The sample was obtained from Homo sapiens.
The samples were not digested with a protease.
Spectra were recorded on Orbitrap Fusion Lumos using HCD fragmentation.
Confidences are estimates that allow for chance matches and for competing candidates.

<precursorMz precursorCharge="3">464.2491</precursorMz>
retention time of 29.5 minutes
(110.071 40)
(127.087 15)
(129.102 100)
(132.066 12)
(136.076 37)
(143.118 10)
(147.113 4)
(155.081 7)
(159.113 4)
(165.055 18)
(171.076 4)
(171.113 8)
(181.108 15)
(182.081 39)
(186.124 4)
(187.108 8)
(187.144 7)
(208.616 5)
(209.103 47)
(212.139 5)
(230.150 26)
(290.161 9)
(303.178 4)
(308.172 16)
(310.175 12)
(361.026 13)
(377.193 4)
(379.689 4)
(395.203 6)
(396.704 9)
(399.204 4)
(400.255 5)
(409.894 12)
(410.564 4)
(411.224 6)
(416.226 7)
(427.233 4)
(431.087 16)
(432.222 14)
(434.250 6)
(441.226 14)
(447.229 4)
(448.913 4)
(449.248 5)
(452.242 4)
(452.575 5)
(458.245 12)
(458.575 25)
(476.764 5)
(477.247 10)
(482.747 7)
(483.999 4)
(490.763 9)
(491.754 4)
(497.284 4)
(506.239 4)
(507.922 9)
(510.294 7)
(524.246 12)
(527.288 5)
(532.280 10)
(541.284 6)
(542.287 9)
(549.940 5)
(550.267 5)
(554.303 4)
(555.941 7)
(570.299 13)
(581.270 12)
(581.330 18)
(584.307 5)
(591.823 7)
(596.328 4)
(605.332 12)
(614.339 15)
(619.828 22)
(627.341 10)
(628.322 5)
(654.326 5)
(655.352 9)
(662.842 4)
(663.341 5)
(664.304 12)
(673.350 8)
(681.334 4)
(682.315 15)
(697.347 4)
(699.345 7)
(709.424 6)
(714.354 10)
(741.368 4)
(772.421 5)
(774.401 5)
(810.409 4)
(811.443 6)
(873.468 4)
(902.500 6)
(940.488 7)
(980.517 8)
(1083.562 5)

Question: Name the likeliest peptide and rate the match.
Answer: HAVSEGTKAVTKY (0.99)

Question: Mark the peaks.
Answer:
182.081	y1+
310.175	y2+
411.224	y3+
510.294	y4+
581.330	y5+
709.424	y6+
434.250	y8++
1083.562	y10+
542.287	y10++
591.823	y11++
627.341	y12++
209.103	b2+
308.172	b3+
395.203	b4+
524.246	b5+
581.270	b6+
682.315	b7+
810.409	b8+
441.226	b9++
980.517	b10+
490.763	b10++
541.284	b11++
605.332	b12++
290.161	b3-H2O+
377.193	b4-H2O+
506.239	b5-H2O+
664.304	b7-H2O+
396.704	b8-H2O++
432.222	b9-H2O++
532.280	b11-H2O++
596.328	b12-H2O++
181.108	a2+
458.245	precursor-H2O+++
458.575	precursor-NH3+++
143.118	internal-AV-CO
159.113	internal-VS-CO
171.113	internal-AV
187.108	internal-VS
212.139	internal-TK-H2O
230.150	internal-TK
400.255	internal-TKAV
110.071	imm. H
136.076	imm. Y

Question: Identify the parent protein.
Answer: Histone H2B type 3-B (H2BC26, Q8N257), residues 110 to 122 (shared; other genes: 15).

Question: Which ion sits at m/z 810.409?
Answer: m/z 810.409 is b8+: the first 8 residues (HAVSEGTK), charge 1+.